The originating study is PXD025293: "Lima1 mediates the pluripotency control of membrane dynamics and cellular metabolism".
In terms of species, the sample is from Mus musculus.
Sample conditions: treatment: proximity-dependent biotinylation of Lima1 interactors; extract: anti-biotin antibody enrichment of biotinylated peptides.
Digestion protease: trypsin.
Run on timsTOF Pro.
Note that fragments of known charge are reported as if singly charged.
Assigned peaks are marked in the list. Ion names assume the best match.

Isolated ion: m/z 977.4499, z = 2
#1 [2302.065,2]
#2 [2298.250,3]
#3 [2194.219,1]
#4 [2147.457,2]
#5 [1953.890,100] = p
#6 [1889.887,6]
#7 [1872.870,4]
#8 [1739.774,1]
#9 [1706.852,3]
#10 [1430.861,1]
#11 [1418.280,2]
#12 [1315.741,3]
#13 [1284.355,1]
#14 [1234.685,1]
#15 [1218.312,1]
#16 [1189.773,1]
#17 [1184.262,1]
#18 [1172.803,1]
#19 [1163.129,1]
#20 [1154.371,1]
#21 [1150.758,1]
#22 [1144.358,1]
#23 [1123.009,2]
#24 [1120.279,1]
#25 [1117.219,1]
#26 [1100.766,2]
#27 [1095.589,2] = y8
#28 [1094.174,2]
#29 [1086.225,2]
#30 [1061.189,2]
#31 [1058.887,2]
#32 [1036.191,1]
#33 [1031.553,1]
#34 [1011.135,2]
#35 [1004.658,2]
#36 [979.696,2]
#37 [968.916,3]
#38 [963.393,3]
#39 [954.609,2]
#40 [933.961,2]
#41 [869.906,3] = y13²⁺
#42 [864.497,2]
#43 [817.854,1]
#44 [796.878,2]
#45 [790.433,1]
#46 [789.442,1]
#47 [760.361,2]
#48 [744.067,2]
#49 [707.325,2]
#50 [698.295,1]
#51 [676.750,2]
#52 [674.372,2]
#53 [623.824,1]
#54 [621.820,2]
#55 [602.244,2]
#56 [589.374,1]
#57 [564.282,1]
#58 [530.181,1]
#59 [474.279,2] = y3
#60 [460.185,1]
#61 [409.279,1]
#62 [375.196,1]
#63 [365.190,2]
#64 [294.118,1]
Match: TNFSDFM[Oxidation]NHLQELWR
Probability: 0.60